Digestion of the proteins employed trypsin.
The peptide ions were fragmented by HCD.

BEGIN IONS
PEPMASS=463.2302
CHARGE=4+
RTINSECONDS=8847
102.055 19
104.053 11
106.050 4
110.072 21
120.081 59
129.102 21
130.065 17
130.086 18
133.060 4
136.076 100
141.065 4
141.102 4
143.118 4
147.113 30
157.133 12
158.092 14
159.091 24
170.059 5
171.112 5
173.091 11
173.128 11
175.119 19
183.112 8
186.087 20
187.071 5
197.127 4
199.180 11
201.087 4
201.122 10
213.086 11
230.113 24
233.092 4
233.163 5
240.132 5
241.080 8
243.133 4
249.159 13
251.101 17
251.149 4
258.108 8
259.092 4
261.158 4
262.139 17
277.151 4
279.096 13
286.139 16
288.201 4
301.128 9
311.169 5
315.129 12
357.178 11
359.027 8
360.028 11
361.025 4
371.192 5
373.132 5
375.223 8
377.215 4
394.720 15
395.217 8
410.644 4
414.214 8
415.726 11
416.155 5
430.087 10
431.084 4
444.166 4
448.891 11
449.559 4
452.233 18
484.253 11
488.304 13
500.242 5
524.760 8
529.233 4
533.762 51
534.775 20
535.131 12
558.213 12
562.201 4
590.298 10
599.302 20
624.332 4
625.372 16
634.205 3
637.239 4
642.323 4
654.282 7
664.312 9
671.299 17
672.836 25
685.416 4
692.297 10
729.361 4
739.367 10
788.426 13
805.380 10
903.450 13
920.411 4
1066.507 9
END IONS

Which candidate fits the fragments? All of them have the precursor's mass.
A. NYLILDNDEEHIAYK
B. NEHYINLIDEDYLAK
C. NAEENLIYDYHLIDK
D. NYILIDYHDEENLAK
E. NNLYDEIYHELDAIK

NAEENLIYDYHLIDK, labeled C.

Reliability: 99%
Fragment matches:
m/z 102.055: immonium E
m/z 110.072: immonium H
m/z 129.102: y1-18
m/z 130.086: y1-17
m/z 136.076: immonium Y
m/z 147.113: y1
m/z 158.092: a2
m/z 186.087: b2
m/z 262.139: y2
m/z 315.129: b3
m/z 357.178: internal ENL
m/z 373.132: internal EEN
m/z 375.223: y3
m/z 394.720: y6^2+
m/z 414.214: internal YHL
m/z 416.155: internal DYH
m/z 444.166: b4
m/z 452.233: y7^2+
m/z 488.304: y4
m/z 524.760: y8-18^2+
m/z 533.762: y8^2+
m/z 558.213: b5
m/z 590.298: y9^2+
m/z 625.372: y5
m/z 654.282: b6-17
m/z 671.299: b6
m/z 788.426: y6
m/z 903.450: y7
m/z 1066.507: y8